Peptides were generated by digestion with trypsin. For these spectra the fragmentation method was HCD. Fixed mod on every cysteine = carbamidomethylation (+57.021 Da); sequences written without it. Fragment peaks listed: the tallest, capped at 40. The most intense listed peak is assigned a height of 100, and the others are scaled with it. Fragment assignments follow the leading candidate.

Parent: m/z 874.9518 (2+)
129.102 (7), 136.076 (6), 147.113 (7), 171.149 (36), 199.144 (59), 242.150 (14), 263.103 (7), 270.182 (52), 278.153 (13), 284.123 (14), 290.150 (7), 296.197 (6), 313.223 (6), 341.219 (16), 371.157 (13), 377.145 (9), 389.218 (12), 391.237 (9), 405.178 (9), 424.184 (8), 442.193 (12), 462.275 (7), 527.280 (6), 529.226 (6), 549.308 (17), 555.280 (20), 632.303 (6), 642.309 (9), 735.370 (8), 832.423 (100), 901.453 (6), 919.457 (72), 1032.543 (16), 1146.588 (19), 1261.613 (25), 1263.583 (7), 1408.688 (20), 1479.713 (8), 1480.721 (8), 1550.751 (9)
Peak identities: y1-H2O (129.102), y1 (147.113), a2 (171.149), b2 (199.144), internal VAA (242.150), internal FD (263.103), b3 (270.182), y2 (278.153), internal PGE (284.123), internal AAF (290.150), a4 (313.223), b4 (341.219), internal SPGE (371.157), internal FDN (377.145), internal VAAF (389.218), y3 (391.237), internal AAFD (405.178), internal PGESA (442.193), y4 (462.275), y5 (549.308), internal PGESAI (555.280), y7 (735.370), y8 (832.423), y9-H2O (901.453), y9 (919.457), y10 (1032.543), y11 (1146.588), y12 (1261.613), y13 (1408.688), y14 (1479.713), y14 isotope (1480.721), y15 (1550.751)
Interpretation: VVAAFDNLSPGESAIMK, 99%
Modified residues: none | Formula: C77H125N19O25S | Share of listed intensity explained: 92% | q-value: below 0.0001